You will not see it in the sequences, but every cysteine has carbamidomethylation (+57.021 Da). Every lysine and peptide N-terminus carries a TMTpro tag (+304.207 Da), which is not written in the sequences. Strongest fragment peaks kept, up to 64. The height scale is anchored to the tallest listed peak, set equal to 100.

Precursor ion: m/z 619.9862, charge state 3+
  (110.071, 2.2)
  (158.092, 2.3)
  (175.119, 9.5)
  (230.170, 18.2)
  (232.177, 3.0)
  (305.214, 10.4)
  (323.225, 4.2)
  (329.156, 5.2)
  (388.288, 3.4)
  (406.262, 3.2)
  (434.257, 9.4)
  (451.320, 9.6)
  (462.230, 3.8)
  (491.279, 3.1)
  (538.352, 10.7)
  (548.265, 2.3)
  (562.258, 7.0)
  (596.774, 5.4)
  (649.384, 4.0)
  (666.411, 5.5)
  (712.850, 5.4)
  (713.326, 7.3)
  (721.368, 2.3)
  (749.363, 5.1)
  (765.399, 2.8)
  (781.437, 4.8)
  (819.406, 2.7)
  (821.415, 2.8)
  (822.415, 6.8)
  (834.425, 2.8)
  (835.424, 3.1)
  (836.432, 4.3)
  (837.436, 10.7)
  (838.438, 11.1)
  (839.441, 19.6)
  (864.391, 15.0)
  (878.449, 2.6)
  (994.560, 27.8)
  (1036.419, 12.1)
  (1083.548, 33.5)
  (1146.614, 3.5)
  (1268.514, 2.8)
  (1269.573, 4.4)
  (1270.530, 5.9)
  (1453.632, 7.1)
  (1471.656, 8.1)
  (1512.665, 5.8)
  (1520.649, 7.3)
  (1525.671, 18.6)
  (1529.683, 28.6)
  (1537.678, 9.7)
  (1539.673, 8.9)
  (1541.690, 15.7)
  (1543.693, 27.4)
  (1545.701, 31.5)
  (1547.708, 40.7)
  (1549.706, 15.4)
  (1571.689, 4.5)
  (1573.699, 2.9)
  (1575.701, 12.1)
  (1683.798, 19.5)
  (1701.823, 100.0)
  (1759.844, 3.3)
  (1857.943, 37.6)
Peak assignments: y_1+ +K 451.320 | y_2+ +S 538.352 | y_3+ +Q 666.411 | y_4+ +D 781.437 | y_6+ +GR 994.560 | y_10++ 712.850 | b_1+ +E 434.257 | b_2+ +G 491.279 | b_4+ +EE 749.363 | b_5+ +D 864.391 | b_8++ +GRD 596.774 | y_3-NH3+ 649.384 | a_1+ 406.262 | a_4+ 721.368 | precursor+ 1857.943 | whole tag 305.214
Putative peptide: EGEEDGRDQSK
Confidence: 99%
Mods: only the fixed ones; Precursor mass error: +0.3 ppm; Matched intensity: 22%; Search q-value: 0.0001; From protein: Metastasis-associated protein MTA1 (Mta1, Q8K4B0); Position in protein: 183-193; Taxon: Mus musculus; Order taken from the database: G6-R7

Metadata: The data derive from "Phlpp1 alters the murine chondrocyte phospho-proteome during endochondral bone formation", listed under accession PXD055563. Material from Mus musculus was analysed. Digest: trypsin. Measured on Orbitrap Fusion Lumos.